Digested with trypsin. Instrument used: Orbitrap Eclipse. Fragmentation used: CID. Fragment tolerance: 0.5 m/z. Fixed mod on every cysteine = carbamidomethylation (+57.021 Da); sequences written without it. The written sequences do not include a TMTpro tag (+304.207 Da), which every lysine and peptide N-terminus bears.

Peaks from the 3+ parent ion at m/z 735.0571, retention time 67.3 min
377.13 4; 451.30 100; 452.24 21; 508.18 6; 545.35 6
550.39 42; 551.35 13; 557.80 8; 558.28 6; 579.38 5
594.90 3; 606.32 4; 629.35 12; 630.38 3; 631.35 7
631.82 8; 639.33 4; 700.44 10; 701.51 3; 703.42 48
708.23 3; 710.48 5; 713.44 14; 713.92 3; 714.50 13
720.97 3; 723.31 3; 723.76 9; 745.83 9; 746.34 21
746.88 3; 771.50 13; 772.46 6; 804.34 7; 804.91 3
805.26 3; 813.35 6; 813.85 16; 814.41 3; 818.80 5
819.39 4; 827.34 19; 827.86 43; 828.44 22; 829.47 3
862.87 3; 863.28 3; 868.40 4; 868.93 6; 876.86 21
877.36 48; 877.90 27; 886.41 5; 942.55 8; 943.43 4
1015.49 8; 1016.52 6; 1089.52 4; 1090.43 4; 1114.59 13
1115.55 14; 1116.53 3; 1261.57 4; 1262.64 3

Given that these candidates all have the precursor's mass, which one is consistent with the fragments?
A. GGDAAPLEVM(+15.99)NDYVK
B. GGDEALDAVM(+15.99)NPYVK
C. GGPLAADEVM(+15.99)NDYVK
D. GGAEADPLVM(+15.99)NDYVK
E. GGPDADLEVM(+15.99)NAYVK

The answer is C, GGPLAADEVM(+15.99)NDYVK.

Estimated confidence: 99%
Interpreted peaks: 451.30 [y1], 452.24 [y1 isotope], 545.35 [y6++], 550.39 [y2], 551.35 [y2 isotope], 557.80 [b9++], 594.90 [y7++], 629.35 [b4], 630.38 [b4 isotope], 631.35 [b10++], 700.44 [b5], 701.51 [b5 isotope], 713.44 [y3], 746.34 [b12++], 771.50 [b6], 772.46 [b6 isotope], 827.86 [b13++], 828.44 [y4], 829.47 [y4 isotope], 877.36 [b14++], 886.41 [b7], 942.55 [y5], 943.43 [y5 isotope], 1015.49 [b8], 1016.52 [b8 isotope], 1089.52 [y6], 1114.59 [b9], 1261.57 [b10], 1262.64 [b10 isotope]